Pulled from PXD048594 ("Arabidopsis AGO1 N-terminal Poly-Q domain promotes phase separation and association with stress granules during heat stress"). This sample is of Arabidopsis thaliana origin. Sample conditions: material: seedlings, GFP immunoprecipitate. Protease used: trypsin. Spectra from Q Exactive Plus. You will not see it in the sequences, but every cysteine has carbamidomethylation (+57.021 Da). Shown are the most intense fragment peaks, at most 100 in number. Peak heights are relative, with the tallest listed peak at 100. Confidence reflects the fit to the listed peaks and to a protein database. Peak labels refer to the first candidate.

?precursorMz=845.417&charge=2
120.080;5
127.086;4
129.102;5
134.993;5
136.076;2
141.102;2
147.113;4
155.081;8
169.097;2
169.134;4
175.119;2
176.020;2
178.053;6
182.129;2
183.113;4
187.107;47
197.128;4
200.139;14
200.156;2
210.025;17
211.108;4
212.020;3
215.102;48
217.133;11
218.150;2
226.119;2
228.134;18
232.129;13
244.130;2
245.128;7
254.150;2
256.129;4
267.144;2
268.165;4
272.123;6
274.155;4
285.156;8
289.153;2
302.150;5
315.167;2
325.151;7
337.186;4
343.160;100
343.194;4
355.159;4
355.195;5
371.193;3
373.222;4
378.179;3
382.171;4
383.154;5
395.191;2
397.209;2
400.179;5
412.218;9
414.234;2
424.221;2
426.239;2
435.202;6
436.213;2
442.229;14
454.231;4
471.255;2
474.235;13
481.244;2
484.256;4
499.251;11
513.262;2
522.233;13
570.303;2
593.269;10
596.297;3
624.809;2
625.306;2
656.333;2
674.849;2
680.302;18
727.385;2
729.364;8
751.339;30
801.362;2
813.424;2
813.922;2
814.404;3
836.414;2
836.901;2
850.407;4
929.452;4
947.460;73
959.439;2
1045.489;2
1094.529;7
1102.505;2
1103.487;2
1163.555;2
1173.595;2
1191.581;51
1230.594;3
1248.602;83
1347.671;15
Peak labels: 147.11 y1+ +K | 218.15 y2+ +A | 378.18 y3+ +C | 435.20 y4+ +G | 522.23 y5+ +S | 593.27 y6+ +A | 680.30 y7+ +S | 751.34 y8+ +A | 850.41 y9+ +V | 947.46 y10+ +P | 474.24 y10++ | 1094.53 y11+ +F | 1191.58 y12+ +P | 1248.60 y13+ +G | 624.81 y13++ | 1347.67 y14+ +V | 215.10 b2+ +DV | 343.16 b3+ +Q | 442.23 b4+ +V | 499.25 b5+ +G | 596.30 b6+ +P | 129.10 y1-H2O+ | 200.14 y2-H2O+ | 929.45 y10-H2O+ | 1230.59 y13-H2O+ | 729.36 y15-H2O++ | 325.15 b3-H2O+ | 424.22 b4-H2O+ | 481.24 b5-H2O+ | 187.11 a2+ | 315.17 a3+ | 414.23 a4+ | 471.26 a5+ | 836.41 p-H2O++ | 836.90 p-NH3++ | 127.09 internal GP-CO | 155.08 internal GP | 169.13 internal PV-CO | 197.13 internal PV | 217.13 internal PF-CO | 228.13 internal VQ | 245.13 internal PF | 254.15 internal VGP | 268.17 internal PVA | 285.16 internal QVG | 302.15 internal GPF | 355.20 internal PVAS | 513.26 internal PVASAS | 120.08 F immonium | 625.31 y13++ isotope
ID: DVQVGPFPVASASGCAK, firm, 99%
Chemical formula: C73H116N20O24S
Monoisotopic mass: 1688.8192 Da
Bond coverage: 15 of 16
Neutral mass: 1688.819 Da
Order taken from the database: D1-V2